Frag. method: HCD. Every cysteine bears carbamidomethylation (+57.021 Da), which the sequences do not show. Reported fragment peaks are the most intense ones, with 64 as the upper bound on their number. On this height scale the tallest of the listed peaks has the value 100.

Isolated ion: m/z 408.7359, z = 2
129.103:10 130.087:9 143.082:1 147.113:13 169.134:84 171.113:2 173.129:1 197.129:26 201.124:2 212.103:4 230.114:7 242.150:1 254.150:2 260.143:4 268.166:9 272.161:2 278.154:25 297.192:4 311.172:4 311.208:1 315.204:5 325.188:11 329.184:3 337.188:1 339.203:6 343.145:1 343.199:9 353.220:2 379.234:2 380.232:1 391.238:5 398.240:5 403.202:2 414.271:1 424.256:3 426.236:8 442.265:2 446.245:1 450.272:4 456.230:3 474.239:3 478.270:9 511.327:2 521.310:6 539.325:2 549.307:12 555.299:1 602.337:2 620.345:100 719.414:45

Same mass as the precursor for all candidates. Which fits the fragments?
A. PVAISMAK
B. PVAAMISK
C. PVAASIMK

(C)

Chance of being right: 99%
What each peak is: 147.113 y1 | 278.154 y2 | 391.238 y3 | 478.270 y4 | 549.307 y5 | 620.345 y6 | 719.414 y7 | 197.129 b2 | 268.166 b3 | 339.203 b4 | 426.236 b5 | 539.325 b6 | 129.103 y1-18 | 130.087 y1-17 | 260.143 y2-18 | 602.337 y6-18 | 521.310 b6-18 | 169.134 a2 | 311.208 a4 | 398.240 a5 | 511.327 a6 | 143.082 internal AA | 171.113 internal VA | 173.129 internal SI-28 | 201.124 internal SI | 212.103 internal AAS-18 | 230.114 internal AAS | 242.150 internal VAA | 254.150 internal ASI-18 | 272.161 internal ASI | 329.184 internal VAAS | 343.199 internal AASI | 403.202 internal ASIM